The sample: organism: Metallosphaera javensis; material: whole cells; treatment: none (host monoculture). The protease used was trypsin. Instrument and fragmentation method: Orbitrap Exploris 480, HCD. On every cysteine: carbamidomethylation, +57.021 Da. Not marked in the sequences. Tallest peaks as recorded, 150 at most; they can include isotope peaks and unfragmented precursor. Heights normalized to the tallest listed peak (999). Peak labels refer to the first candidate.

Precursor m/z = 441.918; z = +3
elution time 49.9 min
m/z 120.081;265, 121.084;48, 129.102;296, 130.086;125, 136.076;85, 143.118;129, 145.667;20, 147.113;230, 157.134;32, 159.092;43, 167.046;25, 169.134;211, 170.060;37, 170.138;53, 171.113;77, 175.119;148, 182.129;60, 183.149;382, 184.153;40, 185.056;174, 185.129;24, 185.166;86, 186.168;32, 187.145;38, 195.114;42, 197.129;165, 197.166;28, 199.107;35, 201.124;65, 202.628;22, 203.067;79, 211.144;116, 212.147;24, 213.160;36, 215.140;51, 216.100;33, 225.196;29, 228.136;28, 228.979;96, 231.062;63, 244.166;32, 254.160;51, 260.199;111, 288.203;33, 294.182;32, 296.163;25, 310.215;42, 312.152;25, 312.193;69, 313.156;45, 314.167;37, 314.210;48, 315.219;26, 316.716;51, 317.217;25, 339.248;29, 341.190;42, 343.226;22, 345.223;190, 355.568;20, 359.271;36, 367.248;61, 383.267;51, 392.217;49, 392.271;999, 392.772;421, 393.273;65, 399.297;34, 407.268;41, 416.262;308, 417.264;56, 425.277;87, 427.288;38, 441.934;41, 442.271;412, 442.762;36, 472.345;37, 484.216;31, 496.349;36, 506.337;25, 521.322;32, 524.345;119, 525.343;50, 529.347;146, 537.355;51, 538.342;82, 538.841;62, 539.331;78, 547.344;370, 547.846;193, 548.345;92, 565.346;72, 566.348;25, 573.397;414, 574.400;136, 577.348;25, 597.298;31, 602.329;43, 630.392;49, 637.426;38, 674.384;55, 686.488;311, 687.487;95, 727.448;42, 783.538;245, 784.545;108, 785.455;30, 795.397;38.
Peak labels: y1 175.119, y2 288.203, y3 345.223, y4 416.262, y5 529.347, y6 630.392, y7 727.448, y10++ 547.344, b2 231.062, b4 484.216, b5 597.298, b7 795.397, y10-H2O++ 538.342, a2 203.067, y4 isotope 417.264, y10-H2O++ isotope 538.841, y10++ isotope 547.846, y10++ 2nd isotope 548.345
Hits:
1. DDPRLPTLAGLR, probability 99%
Modified residues: none
Molecular formula: C57H98N18O18
Theoretical neutral mass: 1322.7306 Da
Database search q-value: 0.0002